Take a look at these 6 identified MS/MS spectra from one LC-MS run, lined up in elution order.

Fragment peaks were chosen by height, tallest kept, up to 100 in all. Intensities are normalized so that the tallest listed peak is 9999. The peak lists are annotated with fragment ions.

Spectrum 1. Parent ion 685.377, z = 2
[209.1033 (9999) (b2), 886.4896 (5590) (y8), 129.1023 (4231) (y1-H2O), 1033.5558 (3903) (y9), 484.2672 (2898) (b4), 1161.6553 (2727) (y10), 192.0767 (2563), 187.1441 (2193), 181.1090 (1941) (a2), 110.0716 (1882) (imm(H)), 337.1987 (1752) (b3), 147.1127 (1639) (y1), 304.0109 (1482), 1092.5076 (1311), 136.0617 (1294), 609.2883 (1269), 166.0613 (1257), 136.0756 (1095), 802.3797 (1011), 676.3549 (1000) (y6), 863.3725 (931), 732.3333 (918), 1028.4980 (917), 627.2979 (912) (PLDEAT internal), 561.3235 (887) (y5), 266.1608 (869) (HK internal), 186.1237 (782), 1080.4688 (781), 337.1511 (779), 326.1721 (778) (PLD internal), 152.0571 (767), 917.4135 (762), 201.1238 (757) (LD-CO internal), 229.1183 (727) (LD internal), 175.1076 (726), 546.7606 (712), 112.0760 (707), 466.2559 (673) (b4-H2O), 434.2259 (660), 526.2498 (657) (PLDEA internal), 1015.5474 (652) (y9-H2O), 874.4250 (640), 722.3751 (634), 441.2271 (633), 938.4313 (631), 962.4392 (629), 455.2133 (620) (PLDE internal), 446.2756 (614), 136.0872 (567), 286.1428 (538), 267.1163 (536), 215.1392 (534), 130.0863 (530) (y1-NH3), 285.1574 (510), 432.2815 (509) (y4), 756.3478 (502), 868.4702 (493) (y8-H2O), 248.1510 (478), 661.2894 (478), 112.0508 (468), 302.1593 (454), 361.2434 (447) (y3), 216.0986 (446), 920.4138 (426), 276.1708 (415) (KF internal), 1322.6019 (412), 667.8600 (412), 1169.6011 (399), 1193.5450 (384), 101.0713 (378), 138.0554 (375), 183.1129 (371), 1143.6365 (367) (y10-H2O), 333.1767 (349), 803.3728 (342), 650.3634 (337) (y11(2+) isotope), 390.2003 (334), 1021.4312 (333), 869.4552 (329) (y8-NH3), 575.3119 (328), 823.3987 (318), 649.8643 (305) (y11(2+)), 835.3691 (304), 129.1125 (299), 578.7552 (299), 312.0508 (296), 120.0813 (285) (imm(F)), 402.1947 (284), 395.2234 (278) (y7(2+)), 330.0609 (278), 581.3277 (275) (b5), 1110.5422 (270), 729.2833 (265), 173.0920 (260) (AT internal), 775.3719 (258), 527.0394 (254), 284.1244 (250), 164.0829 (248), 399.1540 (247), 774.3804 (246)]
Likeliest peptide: AHKFPLDEATIK 99%
Precursor neutral mass: 1368.739 Da
Probable co-eluting peptide: TIAM[Oxidation]DM[Oxidation]TEGLTR, 2+, precursor 685.82. Ions: b2 at 215.1392 | y4 at 446.2756 | y5 at 575.3119 | y7 at 823.3987 | y8 at 938.4313

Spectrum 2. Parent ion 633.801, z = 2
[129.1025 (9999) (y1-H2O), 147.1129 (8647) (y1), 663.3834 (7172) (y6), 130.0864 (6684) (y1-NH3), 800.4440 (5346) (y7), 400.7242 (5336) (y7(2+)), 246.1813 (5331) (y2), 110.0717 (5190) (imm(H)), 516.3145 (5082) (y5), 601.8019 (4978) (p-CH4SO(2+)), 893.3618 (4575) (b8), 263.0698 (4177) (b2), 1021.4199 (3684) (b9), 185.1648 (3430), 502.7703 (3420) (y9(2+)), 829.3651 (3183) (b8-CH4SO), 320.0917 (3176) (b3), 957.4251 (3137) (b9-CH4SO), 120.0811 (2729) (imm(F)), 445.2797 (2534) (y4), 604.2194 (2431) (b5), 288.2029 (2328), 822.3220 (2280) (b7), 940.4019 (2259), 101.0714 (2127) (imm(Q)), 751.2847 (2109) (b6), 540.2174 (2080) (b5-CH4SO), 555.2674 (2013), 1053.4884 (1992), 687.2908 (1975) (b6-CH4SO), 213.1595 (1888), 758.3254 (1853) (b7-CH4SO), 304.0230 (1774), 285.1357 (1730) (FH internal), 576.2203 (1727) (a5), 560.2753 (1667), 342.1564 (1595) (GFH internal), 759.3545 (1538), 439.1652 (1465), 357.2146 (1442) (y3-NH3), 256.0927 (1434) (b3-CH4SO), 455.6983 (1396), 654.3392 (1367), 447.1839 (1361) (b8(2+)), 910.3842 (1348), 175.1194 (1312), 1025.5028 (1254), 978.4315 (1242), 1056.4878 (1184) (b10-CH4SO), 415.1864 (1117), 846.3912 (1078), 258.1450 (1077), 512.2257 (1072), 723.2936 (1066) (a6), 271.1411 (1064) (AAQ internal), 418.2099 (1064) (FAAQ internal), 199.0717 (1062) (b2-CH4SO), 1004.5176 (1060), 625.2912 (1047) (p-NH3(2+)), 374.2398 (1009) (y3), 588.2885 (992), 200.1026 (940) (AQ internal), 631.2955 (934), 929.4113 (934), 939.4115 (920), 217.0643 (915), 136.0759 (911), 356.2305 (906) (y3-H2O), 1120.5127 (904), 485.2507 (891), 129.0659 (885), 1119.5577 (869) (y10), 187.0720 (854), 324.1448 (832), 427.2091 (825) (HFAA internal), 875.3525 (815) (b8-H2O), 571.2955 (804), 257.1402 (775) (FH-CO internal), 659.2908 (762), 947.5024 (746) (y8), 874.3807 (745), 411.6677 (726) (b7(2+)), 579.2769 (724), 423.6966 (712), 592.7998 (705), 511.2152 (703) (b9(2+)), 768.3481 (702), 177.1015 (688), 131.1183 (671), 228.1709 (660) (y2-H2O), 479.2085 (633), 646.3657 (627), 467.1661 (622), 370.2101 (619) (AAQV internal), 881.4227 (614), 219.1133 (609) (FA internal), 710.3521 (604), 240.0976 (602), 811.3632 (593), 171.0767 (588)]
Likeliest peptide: M[Oxidation]DGFHFAAQVK 99%
Protein match: CheW-like protein (HCBAA847_2082, A0AAI8QHZ8)
Species: Helicobacter cinaedi
Precursor neutral mass: 1265.587 Da

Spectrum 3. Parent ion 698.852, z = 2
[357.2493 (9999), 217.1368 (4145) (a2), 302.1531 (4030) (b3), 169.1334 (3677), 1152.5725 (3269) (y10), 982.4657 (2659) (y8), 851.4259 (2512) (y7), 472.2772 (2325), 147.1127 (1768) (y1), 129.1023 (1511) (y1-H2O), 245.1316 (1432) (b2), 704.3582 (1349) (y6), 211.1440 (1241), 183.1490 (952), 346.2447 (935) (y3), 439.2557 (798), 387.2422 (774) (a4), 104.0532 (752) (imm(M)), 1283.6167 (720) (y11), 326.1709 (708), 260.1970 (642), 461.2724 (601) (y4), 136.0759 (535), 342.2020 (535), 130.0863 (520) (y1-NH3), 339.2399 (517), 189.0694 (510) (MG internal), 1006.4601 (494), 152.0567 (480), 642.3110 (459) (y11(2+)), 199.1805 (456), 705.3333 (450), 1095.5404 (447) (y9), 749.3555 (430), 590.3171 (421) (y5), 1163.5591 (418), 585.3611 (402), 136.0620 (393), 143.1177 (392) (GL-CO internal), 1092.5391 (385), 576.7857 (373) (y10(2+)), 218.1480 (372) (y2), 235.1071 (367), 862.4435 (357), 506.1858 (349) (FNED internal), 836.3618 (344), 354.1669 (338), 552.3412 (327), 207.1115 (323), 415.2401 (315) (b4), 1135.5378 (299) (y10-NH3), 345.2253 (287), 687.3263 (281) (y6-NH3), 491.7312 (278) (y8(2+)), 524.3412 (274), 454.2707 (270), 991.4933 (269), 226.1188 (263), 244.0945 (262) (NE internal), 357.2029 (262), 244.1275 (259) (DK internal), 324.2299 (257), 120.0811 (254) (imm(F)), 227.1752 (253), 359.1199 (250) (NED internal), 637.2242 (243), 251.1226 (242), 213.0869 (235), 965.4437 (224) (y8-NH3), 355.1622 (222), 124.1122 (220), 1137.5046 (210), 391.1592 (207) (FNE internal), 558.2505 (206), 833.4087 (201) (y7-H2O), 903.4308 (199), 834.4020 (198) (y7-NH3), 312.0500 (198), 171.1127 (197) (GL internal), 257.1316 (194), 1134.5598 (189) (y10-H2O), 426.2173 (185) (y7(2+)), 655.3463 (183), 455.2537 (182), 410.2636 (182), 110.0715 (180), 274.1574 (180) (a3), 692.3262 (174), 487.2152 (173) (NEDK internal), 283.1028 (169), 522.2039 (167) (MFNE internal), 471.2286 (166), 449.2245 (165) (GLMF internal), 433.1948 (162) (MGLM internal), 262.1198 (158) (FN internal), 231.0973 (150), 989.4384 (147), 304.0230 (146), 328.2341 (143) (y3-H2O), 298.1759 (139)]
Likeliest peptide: IMGLMFNEDKAK 99%
Protein match: Chaperone protein DnaK (dnaK, A0AAI8MM49)
Species: Helicobacter cinaedi
Precursor neutral mass: 1395.689 Da

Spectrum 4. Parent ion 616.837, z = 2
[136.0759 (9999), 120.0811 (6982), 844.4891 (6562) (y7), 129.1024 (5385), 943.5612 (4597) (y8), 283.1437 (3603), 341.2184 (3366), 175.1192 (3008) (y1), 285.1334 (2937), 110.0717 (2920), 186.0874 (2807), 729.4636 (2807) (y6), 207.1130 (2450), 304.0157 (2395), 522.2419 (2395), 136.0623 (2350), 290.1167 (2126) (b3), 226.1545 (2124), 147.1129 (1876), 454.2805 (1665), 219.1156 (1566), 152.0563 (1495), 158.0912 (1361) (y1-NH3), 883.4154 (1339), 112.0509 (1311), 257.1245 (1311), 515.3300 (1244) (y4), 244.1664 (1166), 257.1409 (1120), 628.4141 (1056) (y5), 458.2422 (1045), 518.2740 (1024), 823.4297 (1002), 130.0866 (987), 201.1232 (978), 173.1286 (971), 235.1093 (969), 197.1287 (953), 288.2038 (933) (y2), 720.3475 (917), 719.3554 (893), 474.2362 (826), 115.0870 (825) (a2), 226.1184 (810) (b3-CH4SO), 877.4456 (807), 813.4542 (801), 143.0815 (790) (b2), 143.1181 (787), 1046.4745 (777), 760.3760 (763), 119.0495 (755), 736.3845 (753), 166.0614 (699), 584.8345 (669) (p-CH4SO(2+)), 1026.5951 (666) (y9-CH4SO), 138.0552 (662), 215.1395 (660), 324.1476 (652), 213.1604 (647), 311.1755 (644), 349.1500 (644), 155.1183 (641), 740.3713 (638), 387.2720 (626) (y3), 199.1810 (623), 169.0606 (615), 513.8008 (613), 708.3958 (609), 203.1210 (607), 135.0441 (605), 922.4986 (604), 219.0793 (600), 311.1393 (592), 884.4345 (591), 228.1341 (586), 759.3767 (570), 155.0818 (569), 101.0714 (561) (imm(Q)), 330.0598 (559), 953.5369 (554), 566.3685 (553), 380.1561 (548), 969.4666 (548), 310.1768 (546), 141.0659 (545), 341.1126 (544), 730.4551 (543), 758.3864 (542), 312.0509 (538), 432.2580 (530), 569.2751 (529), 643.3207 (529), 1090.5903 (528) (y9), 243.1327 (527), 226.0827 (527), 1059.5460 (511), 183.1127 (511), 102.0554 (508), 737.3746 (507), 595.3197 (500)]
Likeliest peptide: AAM[Oxidation]VDTLQVLR 99%
Precursor neutral mass: 1231.659 Da

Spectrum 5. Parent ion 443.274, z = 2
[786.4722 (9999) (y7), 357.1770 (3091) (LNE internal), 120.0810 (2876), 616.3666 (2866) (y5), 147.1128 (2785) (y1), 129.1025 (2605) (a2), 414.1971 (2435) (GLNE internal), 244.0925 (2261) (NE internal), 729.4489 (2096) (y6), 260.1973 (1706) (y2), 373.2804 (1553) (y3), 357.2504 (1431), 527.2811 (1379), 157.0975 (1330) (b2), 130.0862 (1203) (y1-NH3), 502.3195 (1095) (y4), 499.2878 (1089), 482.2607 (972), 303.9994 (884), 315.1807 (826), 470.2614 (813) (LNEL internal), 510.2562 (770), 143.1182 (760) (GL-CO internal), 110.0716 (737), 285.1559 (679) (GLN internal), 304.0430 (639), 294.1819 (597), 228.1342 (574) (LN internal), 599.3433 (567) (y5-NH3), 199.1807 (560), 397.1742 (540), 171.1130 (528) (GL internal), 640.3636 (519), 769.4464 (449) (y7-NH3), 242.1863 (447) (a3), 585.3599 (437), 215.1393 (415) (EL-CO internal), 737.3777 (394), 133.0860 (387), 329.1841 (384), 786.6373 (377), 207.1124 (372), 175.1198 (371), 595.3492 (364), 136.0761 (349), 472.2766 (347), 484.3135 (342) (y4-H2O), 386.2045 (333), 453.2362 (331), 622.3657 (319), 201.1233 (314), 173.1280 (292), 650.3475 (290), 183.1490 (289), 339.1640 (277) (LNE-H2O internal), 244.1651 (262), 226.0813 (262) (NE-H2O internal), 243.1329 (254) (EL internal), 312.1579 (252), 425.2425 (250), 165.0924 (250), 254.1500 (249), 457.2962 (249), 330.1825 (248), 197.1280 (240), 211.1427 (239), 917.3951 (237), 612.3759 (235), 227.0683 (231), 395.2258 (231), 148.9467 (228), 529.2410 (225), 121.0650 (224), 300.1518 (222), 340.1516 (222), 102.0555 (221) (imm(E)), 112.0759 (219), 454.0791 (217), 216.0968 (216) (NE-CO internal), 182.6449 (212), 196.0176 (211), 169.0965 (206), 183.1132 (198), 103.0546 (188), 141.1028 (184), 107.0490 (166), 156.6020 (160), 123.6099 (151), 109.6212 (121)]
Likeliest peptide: VGLNELLK 99%
Protein match: O-acetylhomoserine (Thiol)-lyase (metY, A0AAI8ML10)
Species: Helicobacter cinaedi
Precursor neutral mass: 884.533 Da

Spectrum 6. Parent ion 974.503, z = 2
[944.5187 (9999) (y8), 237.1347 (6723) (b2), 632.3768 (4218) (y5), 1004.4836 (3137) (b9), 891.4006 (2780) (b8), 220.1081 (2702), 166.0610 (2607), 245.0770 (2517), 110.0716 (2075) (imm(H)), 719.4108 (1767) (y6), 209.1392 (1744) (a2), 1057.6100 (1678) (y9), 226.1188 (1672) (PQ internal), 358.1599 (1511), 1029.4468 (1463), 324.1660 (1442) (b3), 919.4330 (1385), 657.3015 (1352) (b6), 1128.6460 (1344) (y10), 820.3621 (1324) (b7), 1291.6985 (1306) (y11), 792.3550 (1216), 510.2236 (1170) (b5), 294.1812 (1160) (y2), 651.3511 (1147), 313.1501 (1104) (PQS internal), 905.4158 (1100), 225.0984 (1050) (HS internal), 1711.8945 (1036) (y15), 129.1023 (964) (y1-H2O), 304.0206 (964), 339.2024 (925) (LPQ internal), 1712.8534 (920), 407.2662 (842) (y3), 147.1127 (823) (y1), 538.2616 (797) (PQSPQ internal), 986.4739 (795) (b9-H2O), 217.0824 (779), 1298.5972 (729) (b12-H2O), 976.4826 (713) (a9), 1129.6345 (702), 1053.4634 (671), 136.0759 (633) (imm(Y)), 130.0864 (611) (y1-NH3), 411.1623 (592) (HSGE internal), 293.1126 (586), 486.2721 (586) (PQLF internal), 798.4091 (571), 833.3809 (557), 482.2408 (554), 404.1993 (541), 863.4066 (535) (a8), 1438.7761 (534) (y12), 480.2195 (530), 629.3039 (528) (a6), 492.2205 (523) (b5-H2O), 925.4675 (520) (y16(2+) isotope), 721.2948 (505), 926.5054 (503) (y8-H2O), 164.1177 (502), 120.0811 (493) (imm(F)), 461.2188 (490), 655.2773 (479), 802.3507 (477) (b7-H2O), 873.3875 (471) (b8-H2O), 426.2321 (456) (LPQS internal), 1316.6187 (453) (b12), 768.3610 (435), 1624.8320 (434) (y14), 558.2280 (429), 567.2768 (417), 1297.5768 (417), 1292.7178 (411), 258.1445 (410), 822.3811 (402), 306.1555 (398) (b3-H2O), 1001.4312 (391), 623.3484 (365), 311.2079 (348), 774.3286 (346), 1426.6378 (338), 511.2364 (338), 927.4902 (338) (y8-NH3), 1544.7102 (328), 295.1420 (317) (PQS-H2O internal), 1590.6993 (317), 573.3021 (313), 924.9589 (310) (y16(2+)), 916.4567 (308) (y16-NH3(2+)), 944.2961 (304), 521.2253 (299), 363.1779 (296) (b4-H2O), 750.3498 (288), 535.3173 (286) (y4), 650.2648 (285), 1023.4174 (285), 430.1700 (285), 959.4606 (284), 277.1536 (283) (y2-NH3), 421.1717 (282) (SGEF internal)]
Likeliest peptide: VHSGEFYALPQSPQLFK 99%
Protein match: Aspartate--tRNA(Asp/Asn) ligase (aspS, A0AAI8MMG7)
Species: Helicobacter cinaedi
Precursor neutral mass: 1946.991 Da

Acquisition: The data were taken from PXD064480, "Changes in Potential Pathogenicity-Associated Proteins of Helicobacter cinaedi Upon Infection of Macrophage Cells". Sampled organism(s): Helicobacter cinaedi CCUG 18818 = ATCC BAA-847. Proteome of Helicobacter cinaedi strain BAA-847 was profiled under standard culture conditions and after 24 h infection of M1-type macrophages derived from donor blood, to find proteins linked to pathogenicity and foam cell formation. Sample details: strain: ATCC BAA-847. Cleavage enzyme: trypsin. What were the spectra measured on? Q Exactive HF.